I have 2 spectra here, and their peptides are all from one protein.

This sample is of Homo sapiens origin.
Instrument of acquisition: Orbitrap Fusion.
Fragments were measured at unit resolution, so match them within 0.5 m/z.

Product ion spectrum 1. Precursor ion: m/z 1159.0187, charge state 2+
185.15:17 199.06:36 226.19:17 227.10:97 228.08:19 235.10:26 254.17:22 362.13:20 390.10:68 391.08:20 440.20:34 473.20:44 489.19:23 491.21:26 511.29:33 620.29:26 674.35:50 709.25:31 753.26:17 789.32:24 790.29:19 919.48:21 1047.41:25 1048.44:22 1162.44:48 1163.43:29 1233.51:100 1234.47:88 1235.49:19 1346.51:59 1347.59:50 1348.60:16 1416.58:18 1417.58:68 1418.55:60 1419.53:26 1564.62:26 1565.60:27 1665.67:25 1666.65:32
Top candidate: DFPEYTFAIADEEDYAGEVK[+8.0142] (near certain, 99%)
Marked peaks: 235.10 [a2]; 254.17 [y2]; 440.20 [y4]; 489.19 [b4]; 511.29 [y5]; 674.35 [y6]; 709.25 [y13++]; 753.26 [b6]; 789.32 [y7]; 1047.41 [y9]; 1162.44 [y10]; 1163.43 [y10 M+1]; 1233.51 [y11]; 1234.47 [y11 M+1]; 1346.51 [y12]; 1347.59 [y12 M+1]; 1417.58 [y13]; 1418.55 [y13 M+1]; 1564.62 [y14]; 1565.60 [y14 M+1]; 1665.67 [y15]

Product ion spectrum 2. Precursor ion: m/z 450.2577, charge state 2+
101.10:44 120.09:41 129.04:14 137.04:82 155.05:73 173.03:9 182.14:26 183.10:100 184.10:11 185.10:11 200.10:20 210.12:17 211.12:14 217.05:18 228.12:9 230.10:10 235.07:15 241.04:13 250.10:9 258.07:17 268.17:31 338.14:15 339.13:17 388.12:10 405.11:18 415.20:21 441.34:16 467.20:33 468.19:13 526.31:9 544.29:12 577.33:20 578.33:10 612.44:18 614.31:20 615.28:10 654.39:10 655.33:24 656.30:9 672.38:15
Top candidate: QVQEFLK[+8.0142] (near certain, 99%)
Marked peaks: 101.10 [a1]; 120.09 [immonium F]; 137.04 [y1-H2O]; 155.05 [y1]; 200.10 [a2]; 210.12 [b2-H2O]; 228.12 [b2]; 250.10 [y2-H2O]; 268.17 [y2]; 338.14 [b3-H2O]; 339.13 [b3-NH3]; 415.20 [y3]; 441.34 [p-H2O++]; 467.20 [b4-H2O]; 526.31 [y4-H2O]; 544.29 [y4]; 614.31 [b5-H2O]; 615.28 [b5-H2O M+1]; 655.33 [y5-NH3]; 656.30 [y5-NH3 M+1]; 672.38 [y5]

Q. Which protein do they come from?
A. Protein disulfide-isomerase A4 (PDIA4, P13667).

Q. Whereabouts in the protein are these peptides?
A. QVQEFLK (295-301), DFPEYTFAIADEEDYAGEVK (444-463).

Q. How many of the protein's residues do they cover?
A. 27 of 645 residues, which is 4%.